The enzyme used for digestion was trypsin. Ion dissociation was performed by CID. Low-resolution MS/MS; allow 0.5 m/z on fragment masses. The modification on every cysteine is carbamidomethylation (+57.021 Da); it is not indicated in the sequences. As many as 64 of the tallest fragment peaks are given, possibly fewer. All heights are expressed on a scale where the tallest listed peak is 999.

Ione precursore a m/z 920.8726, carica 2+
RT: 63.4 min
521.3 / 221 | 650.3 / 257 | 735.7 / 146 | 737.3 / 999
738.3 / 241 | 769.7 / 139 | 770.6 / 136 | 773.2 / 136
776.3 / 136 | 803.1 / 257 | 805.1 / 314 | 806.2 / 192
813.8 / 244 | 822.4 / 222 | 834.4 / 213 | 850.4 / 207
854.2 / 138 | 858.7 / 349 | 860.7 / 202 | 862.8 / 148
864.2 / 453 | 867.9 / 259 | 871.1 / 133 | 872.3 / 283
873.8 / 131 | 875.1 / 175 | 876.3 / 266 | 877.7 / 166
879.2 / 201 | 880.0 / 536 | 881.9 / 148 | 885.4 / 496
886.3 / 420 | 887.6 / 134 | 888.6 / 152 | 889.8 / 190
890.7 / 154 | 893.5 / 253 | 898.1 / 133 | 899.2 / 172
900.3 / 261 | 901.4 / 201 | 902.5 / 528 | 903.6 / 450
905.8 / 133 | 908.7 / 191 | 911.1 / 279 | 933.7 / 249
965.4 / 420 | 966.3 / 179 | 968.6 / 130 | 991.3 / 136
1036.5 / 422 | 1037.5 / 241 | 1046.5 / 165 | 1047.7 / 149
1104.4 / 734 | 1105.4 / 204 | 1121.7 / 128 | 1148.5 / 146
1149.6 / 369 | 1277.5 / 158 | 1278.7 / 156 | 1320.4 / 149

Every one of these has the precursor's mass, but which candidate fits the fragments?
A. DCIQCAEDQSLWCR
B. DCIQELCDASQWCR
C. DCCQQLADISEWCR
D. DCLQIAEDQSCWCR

Option: C; peptide: DCCQQLADISEWCR. Per candidate, the matched b and y ions number 3 for A, 3 for B, 13 for C and 2 for D.

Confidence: 0.99
Assignments:
  737.3 y5
  1104.4 b9
  1036.5 y8
  965.4 y7
  1149.6 y9
  876.3 b7
  650.3 y4
  1037.5 y8 isotope
  738.3 y5 isotope
  521.3 y3
  850.4 y6
  1105.4 b9 isotope
  966.3 y7 isotope
  1277.5 y10
  1278.7 y10 isotope
  1320.4 b11
  991.3 b8